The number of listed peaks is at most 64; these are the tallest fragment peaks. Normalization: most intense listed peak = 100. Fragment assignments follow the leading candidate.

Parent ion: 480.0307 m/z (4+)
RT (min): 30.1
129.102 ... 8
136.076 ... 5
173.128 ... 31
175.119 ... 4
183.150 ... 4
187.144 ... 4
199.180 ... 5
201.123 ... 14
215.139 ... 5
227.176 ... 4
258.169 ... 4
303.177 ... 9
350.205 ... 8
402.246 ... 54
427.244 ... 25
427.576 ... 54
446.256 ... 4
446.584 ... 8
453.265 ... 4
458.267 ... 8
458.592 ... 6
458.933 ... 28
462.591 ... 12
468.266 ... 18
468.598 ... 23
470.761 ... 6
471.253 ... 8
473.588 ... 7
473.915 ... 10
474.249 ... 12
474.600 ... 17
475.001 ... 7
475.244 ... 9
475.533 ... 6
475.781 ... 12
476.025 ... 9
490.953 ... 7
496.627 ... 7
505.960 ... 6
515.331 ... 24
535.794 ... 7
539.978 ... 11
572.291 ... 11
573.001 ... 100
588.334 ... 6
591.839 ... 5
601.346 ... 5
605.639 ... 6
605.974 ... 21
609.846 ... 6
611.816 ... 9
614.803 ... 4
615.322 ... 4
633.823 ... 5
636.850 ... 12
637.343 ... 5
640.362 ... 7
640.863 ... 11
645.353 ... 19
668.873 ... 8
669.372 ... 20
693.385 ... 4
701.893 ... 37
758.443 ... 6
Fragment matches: 573.001 (y14+++), 402.246 (y3), 701.893 (b12++), 173.128 (a2), 515.331 (y4), 468.598 (b12+++ 13C), 645.353 (b11++), 468.266 (b12+++), 201.123 (b2), 475.781 (prec-H2O++++ 13C), 539.978 (y13+++), 303.177 (y2), 758.443 (b13++), 475.533 (prec-H2O++++), 505.960 (b13+++), 588.334 (b10++), 199.180 (internal-LL-CO), 258.169 (y4++), 227.176 (internal-LL), 693.385 (b12-NH3++), 175.119 (y1)
Sequence: SIVHRDLKPENLLVQR
Reliability: 99%
Chemical formula: C84H145N27O24
Calculated mass: 1916.0956 Da
Mass error: -1.0 ppm
Matched intensity: 48%
Bonds covered: 8 of 15

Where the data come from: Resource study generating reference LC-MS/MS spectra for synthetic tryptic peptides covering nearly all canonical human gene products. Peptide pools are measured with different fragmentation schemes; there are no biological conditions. Recorded for this sample: run type: standard. Note that fragmentation was by HCD. The peptides are synthetic standards.